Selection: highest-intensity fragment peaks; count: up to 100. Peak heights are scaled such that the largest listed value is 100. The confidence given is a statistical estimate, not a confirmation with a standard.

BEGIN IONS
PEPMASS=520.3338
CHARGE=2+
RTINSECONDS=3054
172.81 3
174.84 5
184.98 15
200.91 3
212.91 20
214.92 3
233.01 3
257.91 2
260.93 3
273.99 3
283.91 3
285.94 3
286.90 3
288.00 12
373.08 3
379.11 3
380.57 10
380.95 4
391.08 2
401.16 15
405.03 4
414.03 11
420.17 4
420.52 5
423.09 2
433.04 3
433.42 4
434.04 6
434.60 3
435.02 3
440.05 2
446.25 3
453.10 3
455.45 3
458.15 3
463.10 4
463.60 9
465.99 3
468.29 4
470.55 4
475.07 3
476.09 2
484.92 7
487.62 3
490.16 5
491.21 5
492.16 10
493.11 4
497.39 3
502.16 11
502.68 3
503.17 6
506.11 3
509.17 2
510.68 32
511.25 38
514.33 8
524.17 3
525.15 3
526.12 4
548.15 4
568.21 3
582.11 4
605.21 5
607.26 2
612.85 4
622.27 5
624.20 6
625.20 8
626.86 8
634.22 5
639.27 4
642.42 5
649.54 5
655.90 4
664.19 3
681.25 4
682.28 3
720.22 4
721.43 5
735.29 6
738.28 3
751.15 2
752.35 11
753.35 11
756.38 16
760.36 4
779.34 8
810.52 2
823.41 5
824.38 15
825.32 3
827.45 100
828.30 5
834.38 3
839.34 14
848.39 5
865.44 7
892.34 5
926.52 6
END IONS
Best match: IVANQLIIR 99%
Modified residues: none
Chemical formula: C47H86N14O12
Error: -1.8 ppm
Matched intensity: 44%
Backbone bonds with an ion: 8 of 8
Peak identities:
184.98	a2
212.91	b2
288.00	y2
401.16	y3
414.03	y7^2
463.60	y8^2
509.17	b5-17
511.25	parent-18^2
514.33	y4
526.12	b5
622.27	b6-17
639.27	b6
642.42	y5
752.35	b7
756.38	y6
827.45	y7
828.30	y7 M+1
848.39	b8-17
865.44	b8
926.52	y8

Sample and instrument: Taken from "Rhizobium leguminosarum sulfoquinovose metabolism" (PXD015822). Organism: Rhizobium cf. leguminosarum. Sample conditions: material: whole cell lysate; treatment: sulfoquinovose. The proteins had been digested by trypsin. Spectra were acquired by CID fragmentation; the instrument was LTQ Orbitrap Elite. The fragment scans are low resolution (about ±0.5 m/z).